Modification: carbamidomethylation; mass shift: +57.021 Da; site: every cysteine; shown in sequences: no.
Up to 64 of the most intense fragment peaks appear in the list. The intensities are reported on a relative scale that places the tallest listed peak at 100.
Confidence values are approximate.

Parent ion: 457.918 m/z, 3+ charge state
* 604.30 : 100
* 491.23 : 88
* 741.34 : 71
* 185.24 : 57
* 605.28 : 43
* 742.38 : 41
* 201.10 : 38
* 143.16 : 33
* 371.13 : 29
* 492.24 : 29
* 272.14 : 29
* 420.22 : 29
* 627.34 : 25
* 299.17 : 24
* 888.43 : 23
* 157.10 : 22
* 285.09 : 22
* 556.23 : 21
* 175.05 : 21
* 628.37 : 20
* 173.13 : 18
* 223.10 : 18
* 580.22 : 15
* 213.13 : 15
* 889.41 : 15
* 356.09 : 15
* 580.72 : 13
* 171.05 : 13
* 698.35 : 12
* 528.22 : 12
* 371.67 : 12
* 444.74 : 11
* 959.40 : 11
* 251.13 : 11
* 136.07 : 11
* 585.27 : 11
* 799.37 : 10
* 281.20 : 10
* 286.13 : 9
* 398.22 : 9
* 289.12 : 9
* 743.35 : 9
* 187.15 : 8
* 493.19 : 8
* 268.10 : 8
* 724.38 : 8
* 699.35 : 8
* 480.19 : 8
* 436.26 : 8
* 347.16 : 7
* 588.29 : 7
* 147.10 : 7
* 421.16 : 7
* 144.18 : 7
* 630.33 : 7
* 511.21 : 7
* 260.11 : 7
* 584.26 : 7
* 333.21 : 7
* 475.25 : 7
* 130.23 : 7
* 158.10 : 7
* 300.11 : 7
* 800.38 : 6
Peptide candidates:
1. IVAEAFHIASTGR (99%)
Chemical formula: C61H98N18O18
Theoretical neutral mass: 1370.7306 Da
Matched intensity: 56%
Bonds covered: 10 of 12
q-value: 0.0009
Protein: Acetolactate synthase (Tery_2843, Q110Q7)
Protein positions: 152-164
Annotated peaks:
157.10 y1-H2O
175.05 y1
185.24 a2
213.13 b2
333.21 y3
371.13 y7++
420.22 y4
421.16 y4 M+1
444.74 y8++
480.19 y9++
491.23 y5
492.24 y5 M+1
511.21 b10-H2O++
580.22 y11++
604.30 y6
605.28 y6 M+1
630.33 y12++
724.38 y7-NH3
741.34 y7
742.38 y7 M+1
888.43 y8
889.41 y8 M+1
959.40 y9

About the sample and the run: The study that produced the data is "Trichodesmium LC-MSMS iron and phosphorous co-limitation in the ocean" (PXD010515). Source organism: Trichodesmium erythraeum IMS101. Recorded for this sample: strain: IMS101. Digestion was done with trypsin. Data acquired on Orbitrap Fusion. Low-resolution MS/MS; allow 0.5 m/z on fragment masses.